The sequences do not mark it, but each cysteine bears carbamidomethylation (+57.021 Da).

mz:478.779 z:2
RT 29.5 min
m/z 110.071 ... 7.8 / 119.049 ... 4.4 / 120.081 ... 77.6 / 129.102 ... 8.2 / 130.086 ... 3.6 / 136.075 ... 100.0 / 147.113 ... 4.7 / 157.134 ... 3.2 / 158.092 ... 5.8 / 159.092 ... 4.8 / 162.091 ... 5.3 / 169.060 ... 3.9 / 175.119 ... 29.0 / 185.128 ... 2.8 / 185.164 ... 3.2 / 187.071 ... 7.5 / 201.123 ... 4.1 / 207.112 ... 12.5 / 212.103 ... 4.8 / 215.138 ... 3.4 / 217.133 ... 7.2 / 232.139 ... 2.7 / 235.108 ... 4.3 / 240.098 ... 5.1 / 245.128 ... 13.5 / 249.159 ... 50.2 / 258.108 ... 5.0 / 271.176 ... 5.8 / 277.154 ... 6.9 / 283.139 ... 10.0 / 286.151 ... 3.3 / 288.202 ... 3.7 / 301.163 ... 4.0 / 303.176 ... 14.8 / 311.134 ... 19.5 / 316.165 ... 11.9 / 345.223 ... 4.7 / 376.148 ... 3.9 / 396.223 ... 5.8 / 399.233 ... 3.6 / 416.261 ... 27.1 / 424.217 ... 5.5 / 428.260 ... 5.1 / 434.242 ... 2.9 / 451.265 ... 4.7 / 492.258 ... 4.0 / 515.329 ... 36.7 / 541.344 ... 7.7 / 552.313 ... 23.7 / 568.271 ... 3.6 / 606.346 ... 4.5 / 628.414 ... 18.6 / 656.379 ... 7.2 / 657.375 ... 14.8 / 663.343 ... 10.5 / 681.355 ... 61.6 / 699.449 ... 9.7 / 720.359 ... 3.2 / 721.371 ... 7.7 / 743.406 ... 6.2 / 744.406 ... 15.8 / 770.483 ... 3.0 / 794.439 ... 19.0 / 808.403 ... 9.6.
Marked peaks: [(175.119, "y1 +R"), (303.176, "y3 +GA"), (416.261, "y4 +L"), (515.329, "y5 +V"), (628.414, "y6 +L"), (699.449, "y7 +A"), (770.483, "y8 +A"), (187.071, "b2 +Q[+0.9840]G"), (258.108, "b3 +A"), (158.092, "y1-NH3"), (286.151, "y3-NH3"), (399.233, "y4-NH3"), (169.060, "b2-H2O"), (240.098, "b3-H2O"), (311.134, "b4-H2O"), (424.217, "b5-H2O")]
Top hit: Q[+0.9840]GAALVLGAR
Confidence in the match: 0.99
Other contenders: none close
Modifications: deamidation on Q1
Share of listed intensity explained: 25%
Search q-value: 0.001

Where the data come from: The proteins had been digested by trypsin. Setup: Q Exactive, HCD.